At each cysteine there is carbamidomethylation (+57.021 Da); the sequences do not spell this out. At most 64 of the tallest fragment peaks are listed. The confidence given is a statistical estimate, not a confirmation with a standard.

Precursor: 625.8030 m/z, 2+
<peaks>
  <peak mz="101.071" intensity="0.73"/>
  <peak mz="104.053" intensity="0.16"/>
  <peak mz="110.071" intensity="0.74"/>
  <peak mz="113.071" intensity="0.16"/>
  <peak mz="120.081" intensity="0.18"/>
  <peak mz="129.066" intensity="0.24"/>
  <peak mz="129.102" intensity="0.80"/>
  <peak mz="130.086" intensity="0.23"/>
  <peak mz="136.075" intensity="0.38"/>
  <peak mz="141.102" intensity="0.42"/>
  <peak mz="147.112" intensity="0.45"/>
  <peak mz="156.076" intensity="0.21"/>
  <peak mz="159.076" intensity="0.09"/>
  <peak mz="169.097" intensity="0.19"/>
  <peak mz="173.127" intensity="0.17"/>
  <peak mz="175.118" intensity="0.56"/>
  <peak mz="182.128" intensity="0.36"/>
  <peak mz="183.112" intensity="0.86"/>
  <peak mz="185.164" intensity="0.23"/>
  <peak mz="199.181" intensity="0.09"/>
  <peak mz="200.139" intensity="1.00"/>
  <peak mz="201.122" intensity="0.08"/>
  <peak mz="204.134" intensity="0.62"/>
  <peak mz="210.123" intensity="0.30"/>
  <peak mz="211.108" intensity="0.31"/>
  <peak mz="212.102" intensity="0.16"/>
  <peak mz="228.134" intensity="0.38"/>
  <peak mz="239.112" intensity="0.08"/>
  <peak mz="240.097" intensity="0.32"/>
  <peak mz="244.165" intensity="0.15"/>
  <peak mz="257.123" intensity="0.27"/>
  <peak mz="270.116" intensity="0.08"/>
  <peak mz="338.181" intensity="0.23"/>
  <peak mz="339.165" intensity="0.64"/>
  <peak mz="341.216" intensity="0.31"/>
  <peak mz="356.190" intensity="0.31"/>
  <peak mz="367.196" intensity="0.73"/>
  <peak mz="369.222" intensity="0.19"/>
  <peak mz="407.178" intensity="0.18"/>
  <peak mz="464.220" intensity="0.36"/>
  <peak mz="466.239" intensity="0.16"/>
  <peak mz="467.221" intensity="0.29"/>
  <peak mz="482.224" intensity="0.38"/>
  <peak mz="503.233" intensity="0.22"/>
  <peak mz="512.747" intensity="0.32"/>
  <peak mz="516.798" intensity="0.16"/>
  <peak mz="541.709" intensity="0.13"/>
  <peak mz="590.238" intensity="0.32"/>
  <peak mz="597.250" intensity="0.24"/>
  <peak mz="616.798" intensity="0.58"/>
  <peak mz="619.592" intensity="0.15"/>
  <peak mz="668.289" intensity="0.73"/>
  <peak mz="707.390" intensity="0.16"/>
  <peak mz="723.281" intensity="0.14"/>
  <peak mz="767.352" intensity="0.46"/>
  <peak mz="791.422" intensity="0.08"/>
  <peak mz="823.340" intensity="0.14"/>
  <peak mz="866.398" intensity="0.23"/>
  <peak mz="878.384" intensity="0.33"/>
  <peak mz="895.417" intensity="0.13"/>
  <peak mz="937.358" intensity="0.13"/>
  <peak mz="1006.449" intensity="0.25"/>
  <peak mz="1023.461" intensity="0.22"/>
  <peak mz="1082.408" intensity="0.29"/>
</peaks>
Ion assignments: 147.112: y1 +K, 204.134: y2 +G, 367.196: y3 +Y, 482.224: y4 +D, 597.250: y5 +D, 668.289: y6 +A, 767.352: y7 +V, 895.417: y8 +Q, 1023.461: y9 +Q, 228.134: b2 +QV, 356.190: b3 +Q, 129.102: y1-18, 130.086: y1-17, 878.384: y8-17, 1006.449: y9-17, 503.233: y9-18^2, 210.123: b2-18, 211.108: b2-17, 338.181: b3-18, 339.165: b3-17, 466.239: b4-18, 467.221: b4-17, 866.398: b8-18, 101.071: a1, 200.139: a2, 616.798: prec-18^2, 257.123: internal QQ, 136.075: Imm-Y
Proposed peptide: QVQQVADDYGK
Confidence: 99%
Other candidates: none
Chemical formula: C53H83N15O20; Calculated monoisotopic mass: 1249.5939 Da; Share of listed intensity explained: 57%; Bonds covered: 9 of 10; From protein: Probable ATP-dependent RNA helicase DDX17 (DDX17, Q92841); Position in protein: 259-269; Protein's organism: Homo sapiens; Neutral mass: 1249.591 Da

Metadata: Taxonomy: Homo sapiens. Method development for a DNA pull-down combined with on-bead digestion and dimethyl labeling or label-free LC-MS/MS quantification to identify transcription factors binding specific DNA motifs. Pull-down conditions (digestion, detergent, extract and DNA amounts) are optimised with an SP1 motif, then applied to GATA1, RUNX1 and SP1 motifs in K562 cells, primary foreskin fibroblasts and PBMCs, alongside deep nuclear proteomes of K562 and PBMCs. Recorded for this sample: strain: K562; treatment: none (nuclear proteome); extract: nuclear extract, FASP digest; method: label-free, SAX fractionation; fraction: SAX pH 11. The fragments were produced by HCD.